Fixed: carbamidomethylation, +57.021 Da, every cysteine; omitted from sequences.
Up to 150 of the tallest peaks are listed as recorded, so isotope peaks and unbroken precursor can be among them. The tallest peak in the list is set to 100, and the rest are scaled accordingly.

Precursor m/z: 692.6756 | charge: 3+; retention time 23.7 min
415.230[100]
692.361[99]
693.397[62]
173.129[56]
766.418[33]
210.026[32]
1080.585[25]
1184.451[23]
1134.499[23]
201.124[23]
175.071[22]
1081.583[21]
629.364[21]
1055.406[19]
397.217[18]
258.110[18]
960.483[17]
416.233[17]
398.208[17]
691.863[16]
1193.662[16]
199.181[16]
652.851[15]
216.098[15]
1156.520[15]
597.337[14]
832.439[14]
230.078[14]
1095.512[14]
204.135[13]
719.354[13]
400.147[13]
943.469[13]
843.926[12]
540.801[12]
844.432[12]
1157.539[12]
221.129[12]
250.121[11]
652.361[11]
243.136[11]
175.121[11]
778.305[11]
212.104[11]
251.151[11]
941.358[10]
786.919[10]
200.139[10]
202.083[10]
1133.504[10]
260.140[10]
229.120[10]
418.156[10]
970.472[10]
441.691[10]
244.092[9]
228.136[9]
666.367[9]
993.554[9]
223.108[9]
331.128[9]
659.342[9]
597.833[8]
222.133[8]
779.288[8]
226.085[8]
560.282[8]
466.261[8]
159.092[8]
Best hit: SSTNDSYQLSNIHTIPNGK
P(correct): 99%
Alternatives: n/a
PTMs: none
Formula: C87H138N26O33
Mass error: +6.3 ppm
Intensity explained: 36%
Cleavages seen: 9 of 18
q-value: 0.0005
Matched peaks: y2 = 204.135; y4 = 415.230; y6 = 629.364; y7 = 766.418; y9 = 993.554; y10 = 1080.585; y10++ = 540.801; y11 = 1193.662; y11++ = 597.337; y15++ = 843.926; b2 = 175.071; y4-H2O = 397.217; y4-NH3 = 398.208; y12-H2O++ = 652.361; y12-NH3++ = 652.851; b3-H2O = 258.110; internal TND = 331.128; internal STND = 418.156; y4 isotope = 416.233; y11++ isotope = 597.833; y15++ isotope = 844.432; y10 isotope = 1081.583

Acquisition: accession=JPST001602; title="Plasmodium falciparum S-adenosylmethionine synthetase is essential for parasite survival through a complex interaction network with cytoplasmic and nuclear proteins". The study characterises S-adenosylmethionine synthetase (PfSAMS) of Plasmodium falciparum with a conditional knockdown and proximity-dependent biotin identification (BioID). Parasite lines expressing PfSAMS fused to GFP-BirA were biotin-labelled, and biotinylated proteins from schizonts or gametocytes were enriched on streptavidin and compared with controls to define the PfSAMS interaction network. Conditions of this sample: organism: Plasmodium falciparum; strain: NF54; extract: streptavidin pull-down of biotinylated proteins; method: nanoLC-MS/MS Orbitrap Exploris 480 DDA positive mode. Digestion was done with trypsin. Spectra were acquired by HCD fragmentation.